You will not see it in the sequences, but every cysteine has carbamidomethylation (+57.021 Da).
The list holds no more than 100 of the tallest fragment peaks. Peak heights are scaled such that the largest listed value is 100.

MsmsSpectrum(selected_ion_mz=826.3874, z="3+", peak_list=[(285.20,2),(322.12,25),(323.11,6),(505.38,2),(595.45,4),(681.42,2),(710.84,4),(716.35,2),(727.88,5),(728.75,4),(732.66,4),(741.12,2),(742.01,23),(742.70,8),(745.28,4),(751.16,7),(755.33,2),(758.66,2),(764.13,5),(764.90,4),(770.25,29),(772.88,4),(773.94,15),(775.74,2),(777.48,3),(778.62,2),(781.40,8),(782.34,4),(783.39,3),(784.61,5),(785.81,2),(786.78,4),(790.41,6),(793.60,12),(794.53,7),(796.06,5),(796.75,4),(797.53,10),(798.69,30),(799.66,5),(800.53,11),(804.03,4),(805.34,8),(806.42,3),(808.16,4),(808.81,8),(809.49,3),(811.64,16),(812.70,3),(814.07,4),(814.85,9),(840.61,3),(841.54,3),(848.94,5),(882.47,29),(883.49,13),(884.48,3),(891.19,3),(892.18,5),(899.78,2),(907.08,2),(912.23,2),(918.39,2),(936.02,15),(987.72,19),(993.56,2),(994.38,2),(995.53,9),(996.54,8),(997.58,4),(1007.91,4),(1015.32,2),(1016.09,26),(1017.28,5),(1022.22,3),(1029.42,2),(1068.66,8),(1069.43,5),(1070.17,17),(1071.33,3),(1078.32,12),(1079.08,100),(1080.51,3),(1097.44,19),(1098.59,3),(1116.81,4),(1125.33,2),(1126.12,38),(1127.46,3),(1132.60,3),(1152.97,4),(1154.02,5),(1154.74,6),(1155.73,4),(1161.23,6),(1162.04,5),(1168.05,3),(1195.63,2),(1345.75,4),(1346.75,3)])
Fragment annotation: -
Candidate: not identified
Neutral mass: 2476.140 Da

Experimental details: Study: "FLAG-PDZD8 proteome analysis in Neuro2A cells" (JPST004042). Source organism: Mus musculus. Sample details: strain: Neuro2A; material: cells; extract: anti-FLAG immunoprecipitate, SDS-PAGE separated. Digestion of the proteins employed trypsin. Data were collected on LTQ Orbitrap. Low-resolution MS/MS; allow 0.5 m/z on fragment masses.